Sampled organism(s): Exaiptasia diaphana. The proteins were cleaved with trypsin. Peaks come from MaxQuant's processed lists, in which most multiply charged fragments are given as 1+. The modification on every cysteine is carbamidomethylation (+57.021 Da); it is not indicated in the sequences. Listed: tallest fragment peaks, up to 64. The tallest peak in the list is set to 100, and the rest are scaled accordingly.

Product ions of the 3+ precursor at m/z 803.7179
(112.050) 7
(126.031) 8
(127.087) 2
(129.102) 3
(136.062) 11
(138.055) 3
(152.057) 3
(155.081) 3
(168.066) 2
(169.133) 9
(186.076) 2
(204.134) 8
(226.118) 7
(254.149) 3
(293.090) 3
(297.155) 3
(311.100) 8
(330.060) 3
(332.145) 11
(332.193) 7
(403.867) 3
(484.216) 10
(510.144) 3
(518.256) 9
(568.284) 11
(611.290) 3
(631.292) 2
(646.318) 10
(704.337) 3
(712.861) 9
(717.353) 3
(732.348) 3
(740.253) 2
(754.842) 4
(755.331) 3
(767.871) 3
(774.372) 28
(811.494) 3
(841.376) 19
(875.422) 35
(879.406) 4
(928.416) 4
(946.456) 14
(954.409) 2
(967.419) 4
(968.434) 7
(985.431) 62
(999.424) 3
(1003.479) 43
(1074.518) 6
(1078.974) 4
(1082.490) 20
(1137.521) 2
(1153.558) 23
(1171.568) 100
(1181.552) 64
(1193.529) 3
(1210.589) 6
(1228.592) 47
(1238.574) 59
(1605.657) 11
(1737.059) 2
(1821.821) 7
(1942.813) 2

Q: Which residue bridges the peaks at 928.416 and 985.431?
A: The residue mass of glycine (G) is 57.021, which matches the gap of 57.015.

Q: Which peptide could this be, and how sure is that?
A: RGPAGETGDSGPVGPAGATGAQGEQGK - 99%

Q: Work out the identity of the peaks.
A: y2 204.13, y3 332.19, y5 518.26, y6 646.32, y7 717.35, y8 774.37, y9 875.42, y10 946.46, y11 1003.48, y12 1074.52, y13 1171.57, y14 1228.59, y16^2 712.86, b6 568.28, b9 841.38, b10 928.42, b11 985.43, b12 1082.49, b13 1181.55, b14 1238.57, b17^2 732.35, b18^2 767.87, y1-18 129.10, y13-18 1153.56, y14-18 1210.59, b11-18 967.42, b11-18^2 484.22, int GP-28 127.09, int GP 155.08, int GPA 226.12, int GPV 254.15, int PAGA 297.16

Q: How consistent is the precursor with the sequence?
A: The error is +0.1 ppm relative to the theoretical m/z of 803.7178.

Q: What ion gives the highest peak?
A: The identity of the m/z 1171.568 peak is y13: the last 13 residues (PAGATGAQGEQGK), charge 1+.